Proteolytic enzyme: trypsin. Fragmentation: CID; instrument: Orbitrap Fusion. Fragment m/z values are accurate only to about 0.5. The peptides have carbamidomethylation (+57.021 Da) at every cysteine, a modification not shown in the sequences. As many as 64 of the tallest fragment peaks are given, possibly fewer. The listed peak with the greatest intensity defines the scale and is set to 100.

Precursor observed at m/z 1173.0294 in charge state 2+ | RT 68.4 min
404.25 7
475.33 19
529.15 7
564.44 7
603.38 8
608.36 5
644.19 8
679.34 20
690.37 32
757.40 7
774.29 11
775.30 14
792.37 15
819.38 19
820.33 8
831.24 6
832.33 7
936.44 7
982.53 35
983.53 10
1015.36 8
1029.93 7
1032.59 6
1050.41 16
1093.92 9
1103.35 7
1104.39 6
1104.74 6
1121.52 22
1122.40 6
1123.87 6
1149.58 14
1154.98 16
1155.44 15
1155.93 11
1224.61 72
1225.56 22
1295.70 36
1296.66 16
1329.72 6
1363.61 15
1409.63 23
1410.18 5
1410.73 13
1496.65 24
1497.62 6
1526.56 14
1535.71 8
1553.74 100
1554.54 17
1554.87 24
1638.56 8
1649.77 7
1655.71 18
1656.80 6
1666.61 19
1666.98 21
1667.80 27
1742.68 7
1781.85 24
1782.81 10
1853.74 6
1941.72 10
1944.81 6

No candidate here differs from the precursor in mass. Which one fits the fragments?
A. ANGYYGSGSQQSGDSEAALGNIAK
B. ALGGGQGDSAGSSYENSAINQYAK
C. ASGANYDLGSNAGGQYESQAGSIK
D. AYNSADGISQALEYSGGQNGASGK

It is C, ASGANYDLGSNAGGQYESQAGSIK. In terms of matched b and y ions, the counts are 1 for A, 0 for B, 27 for C and 6 for D.

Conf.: almost certain
Annotation: 404.25 (y4), 475.33 (y5), 603.38 (y6), 690.37 (y7), 819.38 (y8), 982.53 (y9), 1224.61 (y12), 1295.70 (y13), 1409.63 (y14), 1496.65 (y15), 1553.74 (y16), 1666.98 (y17), 1781.85 (y18), 1944.81 (y19), 1029.93 (y20^2), 1093.92 (y22^2), 564.44 (b6), 679.34 (b7), 792.37 (b8), 936.44 (b10), 1050.41 (b11), 1121.52 (b12), 1363.61 (b15), 1526.56 (b16), 1655.71 (b17), 1742.68 (b18), 1941.72 (b20), 1149.58 (y11-18), 1535.71 (y16-18), 1649.77 (y17-17), 774.29 (b8-18), 775.30 (b8-17), 831.24 (b9-18), 832.33 (b9-17), 1032.59 (b11-18), 1103.35 (b12-18), 1638.56 (b17-17), 1853.74 (b19-17), 820.33 (y8+i), 983.53 (y9+i), 1122.40 (b12+i), 1225.56 (y12+i), 1296.66 (y13+i), 1497.62 (y15+i), 1656.80 (b17+i), 1667.80 (y17+i), 1782.81 (y18+i)